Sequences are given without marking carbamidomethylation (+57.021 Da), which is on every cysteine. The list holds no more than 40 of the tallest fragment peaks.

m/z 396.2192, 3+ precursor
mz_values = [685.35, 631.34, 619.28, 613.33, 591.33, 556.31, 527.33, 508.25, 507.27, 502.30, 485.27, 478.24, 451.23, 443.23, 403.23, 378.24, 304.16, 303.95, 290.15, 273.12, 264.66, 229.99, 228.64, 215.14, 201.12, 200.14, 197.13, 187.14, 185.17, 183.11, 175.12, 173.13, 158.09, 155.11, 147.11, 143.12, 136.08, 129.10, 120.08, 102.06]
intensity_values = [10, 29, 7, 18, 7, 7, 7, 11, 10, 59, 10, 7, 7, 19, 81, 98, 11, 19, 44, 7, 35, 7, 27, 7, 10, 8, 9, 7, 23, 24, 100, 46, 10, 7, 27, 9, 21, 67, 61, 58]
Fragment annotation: 175.12 y1 +R, 290.15 y2 +D, 403.23 y3 +L, 502.30 y4 +V, 631.34 y5 +E, 200.14 b2 +AK, 443.23 b5 +GEG, 556.31 b6 +I, 685.35 b7 +E, 158.09 y1-NH3, 273.12 y2-NH3, 485.27 y4-NH3, 613.33 y5-H2O, 183.11 b2-NH3, 120.08 b3-H2O^2, 102.06 imm E
Rank 1: AKGEGIEVLDR - very high
Mods: none; Elemental formula: C50H87N15O18; Calculated monoisotopic mass: 1185.6354 Da; Error: +0.4 ppm; Intensity explained: 53%; Cleavages seen: 7 of 10; Order taken from the database: A1-K2, G3-G5

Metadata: The biological source of the sample is Mus musculus. Sample details: strain: mHippoE-2; material: hippocampal cell line lysate; extract: RNA pulldown, streptavidin-agarose, biotin elution. The enzyme used for digestion was trypsin. The peptides were measured on Q Exactive HF.